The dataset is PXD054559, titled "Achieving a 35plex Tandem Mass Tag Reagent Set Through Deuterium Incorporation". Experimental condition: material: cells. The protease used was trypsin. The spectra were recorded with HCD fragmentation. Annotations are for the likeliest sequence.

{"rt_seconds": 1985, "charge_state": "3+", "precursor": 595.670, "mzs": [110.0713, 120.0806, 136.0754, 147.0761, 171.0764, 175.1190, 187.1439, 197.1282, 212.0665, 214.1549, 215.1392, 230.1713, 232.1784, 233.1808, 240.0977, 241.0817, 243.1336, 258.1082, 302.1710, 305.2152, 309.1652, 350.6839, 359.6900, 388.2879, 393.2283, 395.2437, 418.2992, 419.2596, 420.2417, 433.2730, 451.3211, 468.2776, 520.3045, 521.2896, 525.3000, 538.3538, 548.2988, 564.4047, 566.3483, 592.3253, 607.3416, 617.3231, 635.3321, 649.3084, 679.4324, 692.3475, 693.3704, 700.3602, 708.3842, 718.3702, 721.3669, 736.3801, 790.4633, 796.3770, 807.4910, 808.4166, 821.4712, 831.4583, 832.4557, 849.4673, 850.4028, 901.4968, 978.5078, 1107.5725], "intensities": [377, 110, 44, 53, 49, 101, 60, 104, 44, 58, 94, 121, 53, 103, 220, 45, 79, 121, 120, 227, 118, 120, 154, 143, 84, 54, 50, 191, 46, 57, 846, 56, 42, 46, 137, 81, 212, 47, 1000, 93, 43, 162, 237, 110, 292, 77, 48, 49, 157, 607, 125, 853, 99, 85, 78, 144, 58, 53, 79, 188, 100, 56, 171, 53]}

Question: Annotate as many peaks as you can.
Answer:
451.3211: y1
566.3483: y2
679.4324: y3
807.4910: y4
419.2596: b1
548.2988: b2
635.3321: b3
736.3801: b4
849.4673: b5
978.5078: b6
790.4633: y4-NH3
395.2437: y4-H2O++
617.3231: b3-H2O
718.3702: b4-H2O
831.4583: b5-H2O
520.3045: a2
607.3416: a3
708.3842: a4
821.4712: a5
187.1439: int. TI-CO
197.1282: int. TI-H2O
215.1392: int. TI
240.0977: int. EQ-H2O
243.1336: int. IE
258.1082: int. EQ
302.1710: int. STI
305.2152: intact tag

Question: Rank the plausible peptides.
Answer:
* (tmtpro)-NESTIEQIDK(tmtpro) - 0.99

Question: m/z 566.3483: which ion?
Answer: The signal at m/z 566.3483 corresponds to y2, namely the last 2 residues (DK), charge 1+.

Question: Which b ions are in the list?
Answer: b1, b2, b3, b4, b5 and b6.

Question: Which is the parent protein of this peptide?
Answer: Tyrosine-protein phosphatase non-receptor type 12 (PTPN12, Q05209), residues 419 to 428.